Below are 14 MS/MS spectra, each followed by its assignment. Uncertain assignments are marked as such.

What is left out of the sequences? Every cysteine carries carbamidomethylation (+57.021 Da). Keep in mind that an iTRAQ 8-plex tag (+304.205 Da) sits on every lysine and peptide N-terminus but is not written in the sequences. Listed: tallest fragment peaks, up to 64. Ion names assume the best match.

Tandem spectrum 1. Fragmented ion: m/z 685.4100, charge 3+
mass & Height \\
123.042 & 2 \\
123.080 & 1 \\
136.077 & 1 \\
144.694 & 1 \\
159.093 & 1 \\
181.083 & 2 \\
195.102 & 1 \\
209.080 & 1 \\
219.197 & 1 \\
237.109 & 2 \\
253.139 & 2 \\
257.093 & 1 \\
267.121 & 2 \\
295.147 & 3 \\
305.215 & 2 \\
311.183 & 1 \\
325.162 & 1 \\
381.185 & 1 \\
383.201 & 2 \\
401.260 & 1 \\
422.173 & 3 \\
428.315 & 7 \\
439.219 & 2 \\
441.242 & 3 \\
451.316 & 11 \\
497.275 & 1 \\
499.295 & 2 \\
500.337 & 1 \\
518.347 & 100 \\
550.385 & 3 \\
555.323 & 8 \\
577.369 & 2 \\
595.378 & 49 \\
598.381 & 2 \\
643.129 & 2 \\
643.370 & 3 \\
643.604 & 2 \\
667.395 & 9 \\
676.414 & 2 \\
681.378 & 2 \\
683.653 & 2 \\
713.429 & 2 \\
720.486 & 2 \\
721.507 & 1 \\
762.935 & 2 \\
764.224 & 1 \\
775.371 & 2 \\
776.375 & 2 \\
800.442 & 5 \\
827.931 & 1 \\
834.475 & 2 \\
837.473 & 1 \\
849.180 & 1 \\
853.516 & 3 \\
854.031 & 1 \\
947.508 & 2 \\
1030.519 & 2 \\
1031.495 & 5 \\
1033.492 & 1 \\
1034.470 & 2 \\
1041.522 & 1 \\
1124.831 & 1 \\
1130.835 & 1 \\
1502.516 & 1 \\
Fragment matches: no ion series assigned
Candidates, best first: no peptide assigned

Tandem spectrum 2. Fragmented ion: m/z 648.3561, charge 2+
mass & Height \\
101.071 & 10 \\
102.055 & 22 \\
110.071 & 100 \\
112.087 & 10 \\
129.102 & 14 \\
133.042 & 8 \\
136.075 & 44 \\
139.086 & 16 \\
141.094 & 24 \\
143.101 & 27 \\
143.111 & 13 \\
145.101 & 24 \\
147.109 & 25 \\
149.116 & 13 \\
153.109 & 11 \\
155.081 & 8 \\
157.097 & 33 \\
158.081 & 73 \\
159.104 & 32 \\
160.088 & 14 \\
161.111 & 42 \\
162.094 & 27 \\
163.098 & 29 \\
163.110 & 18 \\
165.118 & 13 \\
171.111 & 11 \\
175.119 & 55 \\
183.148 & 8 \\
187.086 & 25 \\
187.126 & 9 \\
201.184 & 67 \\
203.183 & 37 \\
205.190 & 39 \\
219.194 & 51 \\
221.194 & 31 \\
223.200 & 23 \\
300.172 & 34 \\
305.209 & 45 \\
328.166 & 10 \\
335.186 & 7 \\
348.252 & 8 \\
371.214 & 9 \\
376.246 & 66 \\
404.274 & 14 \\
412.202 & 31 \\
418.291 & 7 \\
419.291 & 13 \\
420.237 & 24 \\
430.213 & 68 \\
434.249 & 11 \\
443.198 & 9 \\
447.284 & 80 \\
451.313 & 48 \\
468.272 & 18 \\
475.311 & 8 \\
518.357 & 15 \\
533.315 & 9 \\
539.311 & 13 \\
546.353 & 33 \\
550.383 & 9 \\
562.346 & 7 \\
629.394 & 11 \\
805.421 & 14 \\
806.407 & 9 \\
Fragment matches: no ion series assigned
Candidates, best first: no confident match

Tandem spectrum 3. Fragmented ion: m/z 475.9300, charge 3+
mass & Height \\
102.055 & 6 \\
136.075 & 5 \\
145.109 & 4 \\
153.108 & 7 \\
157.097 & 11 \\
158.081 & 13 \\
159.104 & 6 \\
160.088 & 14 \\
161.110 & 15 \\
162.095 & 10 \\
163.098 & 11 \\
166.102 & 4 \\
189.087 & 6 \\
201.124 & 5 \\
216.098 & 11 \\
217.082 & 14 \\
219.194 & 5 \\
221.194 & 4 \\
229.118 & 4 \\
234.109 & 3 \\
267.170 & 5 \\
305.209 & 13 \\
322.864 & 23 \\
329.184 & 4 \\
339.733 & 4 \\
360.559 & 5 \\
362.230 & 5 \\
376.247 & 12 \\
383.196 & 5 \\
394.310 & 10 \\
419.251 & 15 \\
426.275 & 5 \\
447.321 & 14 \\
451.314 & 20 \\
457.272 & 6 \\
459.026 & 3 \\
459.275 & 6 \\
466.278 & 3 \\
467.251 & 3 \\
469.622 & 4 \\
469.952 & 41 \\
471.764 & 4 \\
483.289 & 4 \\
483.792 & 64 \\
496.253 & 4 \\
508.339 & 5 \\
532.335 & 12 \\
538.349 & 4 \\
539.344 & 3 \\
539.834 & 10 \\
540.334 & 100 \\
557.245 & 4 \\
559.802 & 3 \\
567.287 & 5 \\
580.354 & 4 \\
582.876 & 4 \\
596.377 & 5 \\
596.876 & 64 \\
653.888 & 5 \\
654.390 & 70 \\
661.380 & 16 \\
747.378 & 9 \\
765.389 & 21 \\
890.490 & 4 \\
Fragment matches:
y7 765.389
b3 661.380
b1 419.251
whole tag 305.209
b2 532.335
y7-H2O 747.378
immonium E 102.055
y5 567.287
immonium Y 136.075
y7++ 383.196
y4 496.253
Candidates, best first:
#1 NLEPTAYSAR: 40%

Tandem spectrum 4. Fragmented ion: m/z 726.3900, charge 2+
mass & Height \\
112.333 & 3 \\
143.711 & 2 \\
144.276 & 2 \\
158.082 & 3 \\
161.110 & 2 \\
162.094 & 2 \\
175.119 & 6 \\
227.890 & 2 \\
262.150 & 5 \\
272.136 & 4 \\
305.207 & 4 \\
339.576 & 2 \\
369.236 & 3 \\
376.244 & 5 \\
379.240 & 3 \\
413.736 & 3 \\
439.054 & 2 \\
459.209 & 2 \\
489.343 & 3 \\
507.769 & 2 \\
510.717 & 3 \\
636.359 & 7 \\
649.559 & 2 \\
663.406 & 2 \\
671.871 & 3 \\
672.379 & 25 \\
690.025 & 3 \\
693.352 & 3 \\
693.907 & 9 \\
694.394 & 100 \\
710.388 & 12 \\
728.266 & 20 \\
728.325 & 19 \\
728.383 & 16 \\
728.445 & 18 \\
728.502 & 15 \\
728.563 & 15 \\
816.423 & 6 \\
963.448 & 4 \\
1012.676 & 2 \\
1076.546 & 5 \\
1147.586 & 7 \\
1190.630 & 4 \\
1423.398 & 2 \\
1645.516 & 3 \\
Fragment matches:
precursor-CH4SO++ 694.394
b3 636.359
y8 816.423
y1 175.119
y2 262.150
b1 376.244
y10 1076.546
y9 963.448
b9 1190.630
b2 489.343
Candidates, best first:
#1 ALM(ox)PSGALESR: 60%

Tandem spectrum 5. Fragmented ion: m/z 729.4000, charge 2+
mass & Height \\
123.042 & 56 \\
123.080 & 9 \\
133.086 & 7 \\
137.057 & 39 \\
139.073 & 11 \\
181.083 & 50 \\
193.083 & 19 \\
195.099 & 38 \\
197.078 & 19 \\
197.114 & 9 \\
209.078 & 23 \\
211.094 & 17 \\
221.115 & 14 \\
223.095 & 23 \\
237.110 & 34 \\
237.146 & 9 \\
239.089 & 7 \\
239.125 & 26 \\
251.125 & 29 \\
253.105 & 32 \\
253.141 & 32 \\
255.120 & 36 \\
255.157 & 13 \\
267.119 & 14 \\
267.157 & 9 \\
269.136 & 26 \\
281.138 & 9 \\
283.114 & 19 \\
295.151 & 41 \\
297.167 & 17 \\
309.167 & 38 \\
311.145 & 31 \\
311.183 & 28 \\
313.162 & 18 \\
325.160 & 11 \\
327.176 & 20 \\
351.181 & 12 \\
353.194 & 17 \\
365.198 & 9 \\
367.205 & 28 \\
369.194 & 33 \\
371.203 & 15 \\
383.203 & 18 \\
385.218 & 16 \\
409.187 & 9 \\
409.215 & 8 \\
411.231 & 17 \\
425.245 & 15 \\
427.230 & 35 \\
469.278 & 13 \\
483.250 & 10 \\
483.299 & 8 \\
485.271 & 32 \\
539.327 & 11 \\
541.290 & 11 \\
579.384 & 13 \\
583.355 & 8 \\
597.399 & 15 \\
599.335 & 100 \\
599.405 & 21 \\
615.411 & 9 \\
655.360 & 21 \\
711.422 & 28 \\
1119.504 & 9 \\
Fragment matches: no ion series assigned
Candidates, best first: unknown

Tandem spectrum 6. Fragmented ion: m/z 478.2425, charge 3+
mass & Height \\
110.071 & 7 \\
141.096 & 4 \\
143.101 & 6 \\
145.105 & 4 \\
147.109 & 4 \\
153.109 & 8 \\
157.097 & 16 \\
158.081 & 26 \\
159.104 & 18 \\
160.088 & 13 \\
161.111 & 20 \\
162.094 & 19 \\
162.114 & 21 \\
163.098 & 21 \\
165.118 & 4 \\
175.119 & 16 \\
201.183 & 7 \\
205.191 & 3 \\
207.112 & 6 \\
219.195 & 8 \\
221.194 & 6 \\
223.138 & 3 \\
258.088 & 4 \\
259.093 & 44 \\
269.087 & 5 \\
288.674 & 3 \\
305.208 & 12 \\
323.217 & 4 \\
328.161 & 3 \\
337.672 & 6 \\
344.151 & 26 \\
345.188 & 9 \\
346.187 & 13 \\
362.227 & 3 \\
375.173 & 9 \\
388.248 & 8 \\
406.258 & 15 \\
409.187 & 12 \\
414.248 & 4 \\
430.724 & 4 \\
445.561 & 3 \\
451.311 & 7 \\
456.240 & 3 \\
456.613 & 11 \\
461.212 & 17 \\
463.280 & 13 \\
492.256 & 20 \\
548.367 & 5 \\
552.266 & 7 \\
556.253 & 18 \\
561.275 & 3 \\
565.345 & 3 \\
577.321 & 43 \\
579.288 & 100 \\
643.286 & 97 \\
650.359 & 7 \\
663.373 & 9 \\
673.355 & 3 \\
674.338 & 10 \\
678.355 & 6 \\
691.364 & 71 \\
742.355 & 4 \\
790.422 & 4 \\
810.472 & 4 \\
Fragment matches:
y5-CH4SO 579.288
y5 643.286
b4 691.364
b3 577.321
y4-CH4SO 492.256
y4 556.253
y1 175.119
b1 406.258
b2 463.280
y3 409.187
b4-NH3 674.338
y3-CH4SO 345.188
a4 663.373
y6-CH4SO 678.355
y6 742.355
b5 790.422
b4-H2O 673.355
NNV internal 328.161
Candidates, best first:
#1 TGNNVSFSM(ox)R: 99%
Modified residues: oxidation on M9
Calculated monoisotopic mass: 1431.7083 Da
Species: Phaeodactylum tricornutum

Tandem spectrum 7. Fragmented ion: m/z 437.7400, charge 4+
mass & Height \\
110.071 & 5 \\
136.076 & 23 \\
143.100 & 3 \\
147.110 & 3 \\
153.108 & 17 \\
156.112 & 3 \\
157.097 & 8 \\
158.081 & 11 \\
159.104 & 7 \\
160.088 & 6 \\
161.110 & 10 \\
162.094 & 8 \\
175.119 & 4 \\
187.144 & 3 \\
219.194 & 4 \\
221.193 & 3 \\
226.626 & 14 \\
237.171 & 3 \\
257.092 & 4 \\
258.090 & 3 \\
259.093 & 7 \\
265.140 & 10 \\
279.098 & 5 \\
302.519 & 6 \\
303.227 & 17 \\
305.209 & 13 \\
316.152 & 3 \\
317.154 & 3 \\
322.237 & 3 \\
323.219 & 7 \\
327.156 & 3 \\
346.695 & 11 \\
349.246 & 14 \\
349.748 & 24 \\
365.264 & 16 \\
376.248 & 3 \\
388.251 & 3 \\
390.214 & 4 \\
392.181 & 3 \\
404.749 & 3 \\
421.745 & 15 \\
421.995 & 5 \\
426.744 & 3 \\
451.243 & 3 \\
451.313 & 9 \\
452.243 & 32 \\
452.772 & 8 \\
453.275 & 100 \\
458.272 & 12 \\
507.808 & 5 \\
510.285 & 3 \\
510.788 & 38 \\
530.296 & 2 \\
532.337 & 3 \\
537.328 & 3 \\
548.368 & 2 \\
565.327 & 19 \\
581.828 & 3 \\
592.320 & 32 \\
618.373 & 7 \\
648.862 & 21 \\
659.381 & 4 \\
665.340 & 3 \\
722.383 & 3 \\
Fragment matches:
y5++ 453.275
y6++ 510.788
y7++ 592.320
b1 452.243
immonium Y 136.076
y8++ 648.862
b2 565.327
precursor-CH4SO++++ 421.745
whole tag 305.209
y5+++ 302.519
precursor-CH4SO++++ iso1 421.995
YD internal 279.098
y1 175.119
y4++ 404.749
IYD internal 392.181
Candidates, best first:
#1 M(ox)IYDPSKNR: 55%

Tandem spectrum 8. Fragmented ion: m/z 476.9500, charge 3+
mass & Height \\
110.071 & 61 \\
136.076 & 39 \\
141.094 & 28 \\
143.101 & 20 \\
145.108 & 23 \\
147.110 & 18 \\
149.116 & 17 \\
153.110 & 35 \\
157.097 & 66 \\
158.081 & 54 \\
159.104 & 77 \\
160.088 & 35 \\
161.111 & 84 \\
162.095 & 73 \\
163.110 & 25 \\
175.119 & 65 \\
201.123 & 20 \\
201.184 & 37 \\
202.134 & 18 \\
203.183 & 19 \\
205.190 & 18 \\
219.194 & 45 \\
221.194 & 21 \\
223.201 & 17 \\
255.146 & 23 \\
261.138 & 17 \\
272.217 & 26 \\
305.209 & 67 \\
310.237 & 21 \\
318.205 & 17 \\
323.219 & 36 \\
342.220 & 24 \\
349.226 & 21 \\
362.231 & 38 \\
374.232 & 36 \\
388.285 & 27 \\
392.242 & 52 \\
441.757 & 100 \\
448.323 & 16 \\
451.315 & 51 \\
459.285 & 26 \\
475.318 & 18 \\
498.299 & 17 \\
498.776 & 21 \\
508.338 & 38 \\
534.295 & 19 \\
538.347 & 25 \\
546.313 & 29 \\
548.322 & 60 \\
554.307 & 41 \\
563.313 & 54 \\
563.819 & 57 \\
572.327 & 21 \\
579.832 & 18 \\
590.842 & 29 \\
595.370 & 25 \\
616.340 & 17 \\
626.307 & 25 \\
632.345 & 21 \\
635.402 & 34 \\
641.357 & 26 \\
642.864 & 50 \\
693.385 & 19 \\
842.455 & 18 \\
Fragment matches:
whole tag 305.209
b1 392.242
y1 451.315
y3 635.402
b3 546.313
y2 538.347
b4 693.385
y3++ 318.205
Candidates, best first:
#1 SPGFTPSK: 85%
Modified residues: only the fixed ones
Calculated monoisotopic mass: 1427.8234 Da
Species: Phaeodactylum tricornutum

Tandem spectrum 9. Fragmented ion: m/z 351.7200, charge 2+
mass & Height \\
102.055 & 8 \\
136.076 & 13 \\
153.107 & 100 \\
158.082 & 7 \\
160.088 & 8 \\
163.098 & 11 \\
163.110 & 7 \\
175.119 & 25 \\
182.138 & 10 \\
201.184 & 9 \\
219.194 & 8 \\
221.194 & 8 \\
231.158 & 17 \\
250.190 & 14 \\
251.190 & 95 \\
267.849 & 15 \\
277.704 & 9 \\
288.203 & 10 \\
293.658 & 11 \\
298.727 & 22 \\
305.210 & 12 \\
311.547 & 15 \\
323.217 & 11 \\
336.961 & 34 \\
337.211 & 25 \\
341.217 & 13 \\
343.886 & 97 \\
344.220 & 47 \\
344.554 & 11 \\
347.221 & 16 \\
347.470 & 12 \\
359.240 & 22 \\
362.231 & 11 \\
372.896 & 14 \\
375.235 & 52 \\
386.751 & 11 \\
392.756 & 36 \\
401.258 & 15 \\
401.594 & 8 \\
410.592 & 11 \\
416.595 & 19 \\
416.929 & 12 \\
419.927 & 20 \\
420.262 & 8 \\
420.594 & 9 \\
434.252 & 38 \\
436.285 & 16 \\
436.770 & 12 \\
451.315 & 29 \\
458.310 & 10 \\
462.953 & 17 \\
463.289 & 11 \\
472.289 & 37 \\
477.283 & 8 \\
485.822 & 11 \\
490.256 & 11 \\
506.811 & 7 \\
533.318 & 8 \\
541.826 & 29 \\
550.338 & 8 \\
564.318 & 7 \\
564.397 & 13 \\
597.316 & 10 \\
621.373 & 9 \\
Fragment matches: no ion series assigned
Candidates, best first: unassigned

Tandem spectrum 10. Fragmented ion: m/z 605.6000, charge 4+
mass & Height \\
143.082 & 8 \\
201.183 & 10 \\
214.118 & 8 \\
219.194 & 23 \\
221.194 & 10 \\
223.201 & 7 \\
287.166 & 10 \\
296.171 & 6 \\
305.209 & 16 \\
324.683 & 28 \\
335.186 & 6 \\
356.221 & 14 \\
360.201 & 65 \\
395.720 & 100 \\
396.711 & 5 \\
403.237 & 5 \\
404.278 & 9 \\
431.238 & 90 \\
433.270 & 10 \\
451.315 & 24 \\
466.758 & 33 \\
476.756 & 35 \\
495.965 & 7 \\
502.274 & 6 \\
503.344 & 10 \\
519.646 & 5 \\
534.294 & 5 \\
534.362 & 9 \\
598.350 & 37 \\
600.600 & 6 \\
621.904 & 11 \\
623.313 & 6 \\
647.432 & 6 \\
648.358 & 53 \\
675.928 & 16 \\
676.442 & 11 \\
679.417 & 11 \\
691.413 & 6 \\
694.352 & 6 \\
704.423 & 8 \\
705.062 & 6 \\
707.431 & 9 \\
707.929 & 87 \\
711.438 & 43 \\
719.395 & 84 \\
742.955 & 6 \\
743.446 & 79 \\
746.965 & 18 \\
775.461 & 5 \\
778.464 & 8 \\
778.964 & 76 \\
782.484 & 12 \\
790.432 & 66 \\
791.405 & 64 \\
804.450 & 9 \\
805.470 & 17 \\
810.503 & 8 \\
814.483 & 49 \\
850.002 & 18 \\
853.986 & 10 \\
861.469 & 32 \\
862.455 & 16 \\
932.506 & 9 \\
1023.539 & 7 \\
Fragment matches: no ion series assigned
Candidates, best first: no peptide assigned

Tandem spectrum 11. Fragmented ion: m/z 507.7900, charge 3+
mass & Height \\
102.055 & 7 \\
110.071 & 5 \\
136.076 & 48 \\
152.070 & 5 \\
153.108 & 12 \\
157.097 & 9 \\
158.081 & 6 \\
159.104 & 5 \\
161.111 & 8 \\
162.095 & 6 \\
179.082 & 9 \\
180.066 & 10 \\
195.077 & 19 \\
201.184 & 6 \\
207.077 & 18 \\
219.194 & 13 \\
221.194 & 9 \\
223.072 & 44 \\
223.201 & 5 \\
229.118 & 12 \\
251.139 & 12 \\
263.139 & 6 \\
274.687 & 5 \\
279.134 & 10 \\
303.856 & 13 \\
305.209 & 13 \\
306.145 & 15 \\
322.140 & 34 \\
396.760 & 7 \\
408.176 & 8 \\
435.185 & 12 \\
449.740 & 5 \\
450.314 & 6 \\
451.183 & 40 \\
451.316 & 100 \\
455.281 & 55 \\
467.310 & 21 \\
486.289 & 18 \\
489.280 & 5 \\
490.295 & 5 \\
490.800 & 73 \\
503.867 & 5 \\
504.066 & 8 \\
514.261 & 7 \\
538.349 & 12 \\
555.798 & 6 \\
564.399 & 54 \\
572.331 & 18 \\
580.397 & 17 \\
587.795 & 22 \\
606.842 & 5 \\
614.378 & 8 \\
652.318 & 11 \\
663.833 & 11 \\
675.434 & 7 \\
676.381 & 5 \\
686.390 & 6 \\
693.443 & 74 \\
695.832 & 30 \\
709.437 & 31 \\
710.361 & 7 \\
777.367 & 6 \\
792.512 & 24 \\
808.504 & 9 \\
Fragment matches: no ion series assigned
Candidates, best first: no confident match

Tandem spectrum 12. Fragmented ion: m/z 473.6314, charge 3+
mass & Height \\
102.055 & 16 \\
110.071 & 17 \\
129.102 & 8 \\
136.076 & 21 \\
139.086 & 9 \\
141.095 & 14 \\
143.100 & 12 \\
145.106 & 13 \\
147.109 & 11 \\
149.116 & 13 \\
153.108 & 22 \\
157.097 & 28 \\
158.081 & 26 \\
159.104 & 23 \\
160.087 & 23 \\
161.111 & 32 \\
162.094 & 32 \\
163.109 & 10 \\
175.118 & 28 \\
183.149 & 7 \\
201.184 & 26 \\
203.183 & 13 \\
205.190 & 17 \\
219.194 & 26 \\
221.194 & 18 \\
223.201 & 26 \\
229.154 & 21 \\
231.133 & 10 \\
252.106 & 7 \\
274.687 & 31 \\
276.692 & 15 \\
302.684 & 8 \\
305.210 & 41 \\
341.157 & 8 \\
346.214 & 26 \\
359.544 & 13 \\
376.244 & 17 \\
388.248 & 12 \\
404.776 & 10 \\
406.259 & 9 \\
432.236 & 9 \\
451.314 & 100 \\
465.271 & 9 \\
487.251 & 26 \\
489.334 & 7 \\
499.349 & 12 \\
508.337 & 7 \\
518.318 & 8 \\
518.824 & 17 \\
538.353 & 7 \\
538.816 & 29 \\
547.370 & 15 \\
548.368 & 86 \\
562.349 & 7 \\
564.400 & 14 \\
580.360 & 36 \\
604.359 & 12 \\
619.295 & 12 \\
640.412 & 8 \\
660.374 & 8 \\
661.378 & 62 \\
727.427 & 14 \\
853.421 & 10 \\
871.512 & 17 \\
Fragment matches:
y1 451.314
y2 548.368
b4 661.378
whole tag 305.210
y2++ 274.687
b6 871.512
b1 376.244
b3 604.359
b2 489.334
Candidates, best first:
#1 AIDGPIPK: 85%
Modified residues: only the fixed ones
Calculated monoisotopic mass: 1417.8754 Da
Species: Phaeodactylum tricornutum

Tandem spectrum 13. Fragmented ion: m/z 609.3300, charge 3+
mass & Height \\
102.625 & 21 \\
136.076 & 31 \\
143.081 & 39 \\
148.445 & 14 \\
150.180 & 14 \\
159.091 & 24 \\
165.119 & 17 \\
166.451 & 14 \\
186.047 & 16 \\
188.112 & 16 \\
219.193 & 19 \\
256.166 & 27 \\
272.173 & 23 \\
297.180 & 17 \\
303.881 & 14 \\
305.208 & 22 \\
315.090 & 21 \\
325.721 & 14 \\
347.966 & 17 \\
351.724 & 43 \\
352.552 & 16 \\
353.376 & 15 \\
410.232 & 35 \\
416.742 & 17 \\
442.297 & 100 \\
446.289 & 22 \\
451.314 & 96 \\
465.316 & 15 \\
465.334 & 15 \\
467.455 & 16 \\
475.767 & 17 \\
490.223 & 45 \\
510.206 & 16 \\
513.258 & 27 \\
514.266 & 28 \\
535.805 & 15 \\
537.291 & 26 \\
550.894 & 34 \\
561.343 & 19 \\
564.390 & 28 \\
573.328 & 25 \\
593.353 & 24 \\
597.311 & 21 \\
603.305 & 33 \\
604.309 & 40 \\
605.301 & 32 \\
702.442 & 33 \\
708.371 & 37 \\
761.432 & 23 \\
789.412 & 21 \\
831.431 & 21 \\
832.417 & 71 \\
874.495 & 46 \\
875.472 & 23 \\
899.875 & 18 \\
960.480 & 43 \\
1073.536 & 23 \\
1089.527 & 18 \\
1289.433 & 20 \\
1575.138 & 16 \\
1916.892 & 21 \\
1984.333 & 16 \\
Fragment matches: no ion series assigned
Candidates, best first: not identified

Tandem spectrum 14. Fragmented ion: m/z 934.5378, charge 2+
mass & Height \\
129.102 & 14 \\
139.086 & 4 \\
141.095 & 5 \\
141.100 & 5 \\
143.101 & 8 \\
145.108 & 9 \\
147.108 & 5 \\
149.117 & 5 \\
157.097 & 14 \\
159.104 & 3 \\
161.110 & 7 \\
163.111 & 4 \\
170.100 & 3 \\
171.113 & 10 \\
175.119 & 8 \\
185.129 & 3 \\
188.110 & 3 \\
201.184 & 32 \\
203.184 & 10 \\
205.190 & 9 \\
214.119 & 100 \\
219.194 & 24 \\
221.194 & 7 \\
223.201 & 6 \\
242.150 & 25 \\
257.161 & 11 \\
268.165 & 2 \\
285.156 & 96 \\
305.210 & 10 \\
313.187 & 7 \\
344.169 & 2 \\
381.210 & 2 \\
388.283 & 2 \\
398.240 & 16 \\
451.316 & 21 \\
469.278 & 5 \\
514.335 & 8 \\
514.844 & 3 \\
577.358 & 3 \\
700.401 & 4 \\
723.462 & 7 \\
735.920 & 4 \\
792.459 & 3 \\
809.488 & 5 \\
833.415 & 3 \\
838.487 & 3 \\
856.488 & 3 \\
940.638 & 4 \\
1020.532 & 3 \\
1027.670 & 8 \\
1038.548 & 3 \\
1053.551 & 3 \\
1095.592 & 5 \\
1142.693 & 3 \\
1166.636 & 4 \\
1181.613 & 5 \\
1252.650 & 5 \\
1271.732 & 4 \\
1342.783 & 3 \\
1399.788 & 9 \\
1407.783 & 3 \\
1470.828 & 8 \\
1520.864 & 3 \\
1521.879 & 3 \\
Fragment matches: no ion series assigned
Candidates, best first: not identified

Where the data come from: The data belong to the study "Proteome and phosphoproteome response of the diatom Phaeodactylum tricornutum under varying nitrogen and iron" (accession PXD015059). Organism(s): Phaeodactylum tricornutum. Proteolytic enzyme: trypsin. The experiment used LTQ Orbitrap Velos as its mass spectrometer.